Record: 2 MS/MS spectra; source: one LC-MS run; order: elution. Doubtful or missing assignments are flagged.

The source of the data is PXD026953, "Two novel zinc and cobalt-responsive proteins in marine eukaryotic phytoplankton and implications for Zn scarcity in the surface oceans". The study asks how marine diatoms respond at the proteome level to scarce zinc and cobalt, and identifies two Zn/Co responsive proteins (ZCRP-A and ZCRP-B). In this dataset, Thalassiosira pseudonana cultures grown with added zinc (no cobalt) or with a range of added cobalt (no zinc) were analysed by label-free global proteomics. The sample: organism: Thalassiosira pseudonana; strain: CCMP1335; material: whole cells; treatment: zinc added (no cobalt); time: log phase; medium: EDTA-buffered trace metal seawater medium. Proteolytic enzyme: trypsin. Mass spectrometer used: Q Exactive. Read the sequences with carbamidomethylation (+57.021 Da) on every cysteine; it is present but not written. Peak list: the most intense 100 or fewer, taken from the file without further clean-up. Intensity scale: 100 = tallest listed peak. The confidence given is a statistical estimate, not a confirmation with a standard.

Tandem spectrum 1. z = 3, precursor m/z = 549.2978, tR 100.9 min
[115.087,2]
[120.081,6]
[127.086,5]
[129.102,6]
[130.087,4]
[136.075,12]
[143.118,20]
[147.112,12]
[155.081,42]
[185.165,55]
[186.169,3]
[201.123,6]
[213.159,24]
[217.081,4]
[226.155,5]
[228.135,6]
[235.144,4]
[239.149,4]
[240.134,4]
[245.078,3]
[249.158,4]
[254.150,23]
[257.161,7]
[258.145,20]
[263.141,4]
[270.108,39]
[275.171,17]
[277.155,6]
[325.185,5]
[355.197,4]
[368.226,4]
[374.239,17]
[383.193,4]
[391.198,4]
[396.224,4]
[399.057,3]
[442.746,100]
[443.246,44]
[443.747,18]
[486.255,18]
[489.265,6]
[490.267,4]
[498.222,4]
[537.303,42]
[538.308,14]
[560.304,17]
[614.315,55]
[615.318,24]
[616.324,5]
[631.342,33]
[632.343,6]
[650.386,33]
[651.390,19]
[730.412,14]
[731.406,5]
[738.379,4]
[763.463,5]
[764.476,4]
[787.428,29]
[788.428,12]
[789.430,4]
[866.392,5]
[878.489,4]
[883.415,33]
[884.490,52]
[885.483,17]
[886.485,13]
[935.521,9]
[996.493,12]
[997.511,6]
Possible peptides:
1. DEK[+14.0157]VQPGDIIYVQK (confidence 75%)
2. D[+14.0157]EKVQPGDIIYVQK (confidence 10%)
3. DE[+14.0157]KVQPGDIIYVQK (confidence 5%)
Too few site-determining ions to place the modification firmly.
Observed mass: 1644.872 Da
Annotation (top candidate):
* 147.112 = y1 +K
* 275.171 = y2 +Q
* 374.239 = y3 +V
* 537.303 = y4 +Y
* 650.386 = y5 +I
* 763.463 = y6 +I
* 878.489 = y7 +D
* 935.521 = y8 +G
* 245.078 = b2 +DE
* 486.255 = b4 +K[+14.0157]V
* 614.315 = b5 +Q
* 883.415 = b8 +PGD
* 996.493 = b9 +I
* 129.102 = y1-H2O
* 130.087 = y1-NH3
* 257.161 = y2-H2O
* 258.145 = y2-NH3
* 866.392 = b8-NH3
* 217.081 = a2
* 270.108 = internal PGD
* 325.185 = internal VQP
* 383.193 = internal PGDI
* 391.198 = internal YVQ
* 136.075 = imm. Y
* 538.308 = y4 13C
* 615.318 = b5 13C
* 616.324 = b5 13C2
* 651.390 = y5 13C

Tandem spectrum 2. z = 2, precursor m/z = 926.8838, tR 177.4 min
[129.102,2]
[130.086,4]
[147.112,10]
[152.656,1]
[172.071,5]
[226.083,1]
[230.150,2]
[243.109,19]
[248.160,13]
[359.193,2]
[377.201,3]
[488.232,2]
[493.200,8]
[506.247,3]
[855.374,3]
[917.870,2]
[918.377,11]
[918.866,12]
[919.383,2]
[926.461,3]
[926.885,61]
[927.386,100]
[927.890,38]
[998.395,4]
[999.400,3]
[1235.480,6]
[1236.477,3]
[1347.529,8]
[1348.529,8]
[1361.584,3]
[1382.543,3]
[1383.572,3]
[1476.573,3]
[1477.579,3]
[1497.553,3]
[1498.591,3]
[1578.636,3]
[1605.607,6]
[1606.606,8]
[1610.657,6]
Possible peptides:
1. NGALDFGWDSFDEETK, carrying a sodium ion in place of a proton (+21.982 Da) at an undetermined site (confidence 90%)
Observed mass: 1851.753 Da
Annotation:
* 147.112 = y1 +K
* 248.160 = y2 +T
* 377.201 = y3 +E
* 506.247 = y4 +E
* 855.374 = y7 +SFD
* 1235.480 = y10 +GWD[+21.9819]
* 1382.543 = y11 +F
* 1497.553 = y12 +D
* 1610.657 = y13 +L
* 172.071 = b2 +NG
* 243.109 = b3 +A
* 998.395 = b9
* 1347.529 = b12 +SFD
* 1476.573 = b13 +E
* 1605.607 = b14 +E
* 129.102 = y1-H2O
* 130.086 = y1-NH3
* 230.150 = y2-H2O
* 359.193 = y3-H2O
* 488.232 = y4-H2O
* 226.083 = b3-NH3
* 917.870 = precursor-H2O++
* 918.377 = precursor-NH3++
* 926.885 = precursor++
* 927.386 = precursor++ 13C
* 927.890 = precursor++ 13C2
* 999.400 = b9 13C
* 1236.477 = y10 13C
* 1348.529 = b12 13C
* 1477.579 = b13 13C
* 1606.606 = b14 13C